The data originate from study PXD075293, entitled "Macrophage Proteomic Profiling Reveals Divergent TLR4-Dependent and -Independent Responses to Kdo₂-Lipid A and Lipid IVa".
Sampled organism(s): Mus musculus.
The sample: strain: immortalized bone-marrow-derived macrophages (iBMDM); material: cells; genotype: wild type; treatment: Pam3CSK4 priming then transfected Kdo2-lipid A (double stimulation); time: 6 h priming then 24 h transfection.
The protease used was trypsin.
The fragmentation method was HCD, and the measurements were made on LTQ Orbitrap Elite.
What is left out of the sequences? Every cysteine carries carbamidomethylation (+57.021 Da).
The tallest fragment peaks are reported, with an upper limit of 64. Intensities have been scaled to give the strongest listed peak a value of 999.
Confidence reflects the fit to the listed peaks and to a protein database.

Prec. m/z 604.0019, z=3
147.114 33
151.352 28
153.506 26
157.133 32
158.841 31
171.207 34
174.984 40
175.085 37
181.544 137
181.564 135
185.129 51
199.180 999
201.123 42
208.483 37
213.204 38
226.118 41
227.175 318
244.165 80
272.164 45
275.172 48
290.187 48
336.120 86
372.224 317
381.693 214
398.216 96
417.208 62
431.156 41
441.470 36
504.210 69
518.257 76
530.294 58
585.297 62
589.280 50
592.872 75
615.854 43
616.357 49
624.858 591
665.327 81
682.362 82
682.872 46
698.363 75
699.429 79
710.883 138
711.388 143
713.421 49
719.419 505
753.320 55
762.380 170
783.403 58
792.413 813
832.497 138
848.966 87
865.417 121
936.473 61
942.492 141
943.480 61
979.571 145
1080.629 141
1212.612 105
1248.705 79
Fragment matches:
147.114: y1
275.172: y2
372.224: y3
719.419: y6
832.497: y7
979.571: y8
1080.629: y9
1248.705: y11
624.858: y11^2
682.362: y12^2
710.883: y13^2
792.413: y14^2
848.966: y15^2
227.175: b2
615.854: y11-H2O^2
783.403: y14-H2O^2
199.180: a2
226.118: int. PQ
336.120: int. YGD
530.294: int. PATFL
616.357: y11-H2O^2+i
711.388: y13^2+i
Sequences that fit:
1) IIYGDPATFLPHLPQK: 99%
Mods: none; Elemental formula: C87H132N20O22; Calculated monoisotopic mass: 1808.9825 Da